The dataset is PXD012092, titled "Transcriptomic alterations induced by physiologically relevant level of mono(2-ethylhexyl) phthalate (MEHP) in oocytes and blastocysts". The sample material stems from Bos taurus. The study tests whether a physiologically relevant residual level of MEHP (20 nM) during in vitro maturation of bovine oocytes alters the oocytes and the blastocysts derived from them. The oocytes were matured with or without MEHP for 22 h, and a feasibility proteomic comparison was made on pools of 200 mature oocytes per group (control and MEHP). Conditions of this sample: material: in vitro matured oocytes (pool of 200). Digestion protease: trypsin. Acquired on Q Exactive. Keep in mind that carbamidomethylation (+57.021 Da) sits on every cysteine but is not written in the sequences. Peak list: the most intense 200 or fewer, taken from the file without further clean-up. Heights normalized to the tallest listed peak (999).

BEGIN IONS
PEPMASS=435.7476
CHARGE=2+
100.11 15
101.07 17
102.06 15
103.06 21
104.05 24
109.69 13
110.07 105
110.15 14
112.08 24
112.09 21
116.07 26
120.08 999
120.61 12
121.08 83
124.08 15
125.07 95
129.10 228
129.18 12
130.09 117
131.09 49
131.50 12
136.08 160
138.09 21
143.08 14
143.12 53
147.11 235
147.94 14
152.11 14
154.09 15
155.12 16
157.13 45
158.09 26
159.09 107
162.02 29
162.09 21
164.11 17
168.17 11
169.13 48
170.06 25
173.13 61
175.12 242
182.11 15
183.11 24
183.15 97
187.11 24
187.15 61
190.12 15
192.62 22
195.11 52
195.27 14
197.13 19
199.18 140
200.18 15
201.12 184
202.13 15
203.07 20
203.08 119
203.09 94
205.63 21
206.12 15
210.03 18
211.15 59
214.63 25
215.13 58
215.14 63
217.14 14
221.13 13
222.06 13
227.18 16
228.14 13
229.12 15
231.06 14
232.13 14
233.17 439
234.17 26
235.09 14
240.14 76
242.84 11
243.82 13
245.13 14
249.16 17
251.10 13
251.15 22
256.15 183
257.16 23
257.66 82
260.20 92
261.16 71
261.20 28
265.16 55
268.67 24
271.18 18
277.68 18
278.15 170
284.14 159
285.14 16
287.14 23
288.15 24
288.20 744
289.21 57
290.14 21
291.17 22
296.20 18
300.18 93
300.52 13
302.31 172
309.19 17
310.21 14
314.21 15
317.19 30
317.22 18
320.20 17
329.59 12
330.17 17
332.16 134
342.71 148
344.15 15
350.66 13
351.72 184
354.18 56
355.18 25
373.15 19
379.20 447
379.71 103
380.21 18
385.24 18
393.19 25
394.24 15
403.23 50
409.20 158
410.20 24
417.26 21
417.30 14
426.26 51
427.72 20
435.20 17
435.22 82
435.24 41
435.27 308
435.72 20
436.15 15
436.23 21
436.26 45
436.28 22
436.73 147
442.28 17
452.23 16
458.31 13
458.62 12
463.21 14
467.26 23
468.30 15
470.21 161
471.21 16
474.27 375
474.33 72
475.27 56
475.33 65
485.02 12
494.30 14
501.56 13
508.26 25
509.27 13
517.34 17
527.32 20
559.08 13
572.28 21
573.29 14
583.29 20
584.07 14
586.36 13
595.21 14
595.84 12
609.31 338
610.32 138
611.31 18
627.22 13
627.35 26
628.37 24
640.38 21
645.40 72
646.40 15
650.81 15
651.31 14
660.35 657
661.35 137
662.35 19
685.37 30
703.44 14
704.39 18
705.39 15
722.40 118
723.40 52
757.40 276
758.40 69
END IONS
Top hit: IPWADLR
Est. probability: 99%
Not ruled out: none
Mods: none | Elemental formula: C41H63N11O10 | Calculated mass: 869.4759 Da | Matched intensity: 30% | Bond coverage: 6 of 6 | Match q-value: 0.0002 | Protein's organism: Bos taurus | Neutral mass: 869.481 Da | Order not shown by the fragments: none
Peak assignments: 175.12 (y(1)), 288.20 (y(2)), 403.23 (y(3)), 474.27 (y(4)), 660.35 (y(5)), 757.40 (y(6)), 379.20 (y(6)^2+), 211.15 (b(2)), 583.29 (b(5)), 158.09 (y(1)-17), 271.18 (y(2)-17), 183.15 (a(2)), 355.18 (internal PWA), 373.15 (internal WAD), 470.21 (internal PWAD), 112.09 (Imm-R-17), 159.09 (Imm-W), 289.21 (y(2) 13C), 379.71 (y(6)^2+ 13C), 380.21 (y(6)^2+ 13C2), 471.21 (internal PWAD 13C), 475.27 (y(4) 13C), 661.35 (y(5) 13C), 662.35 (y(5) 13C2), 758.40 (y(6) 13C)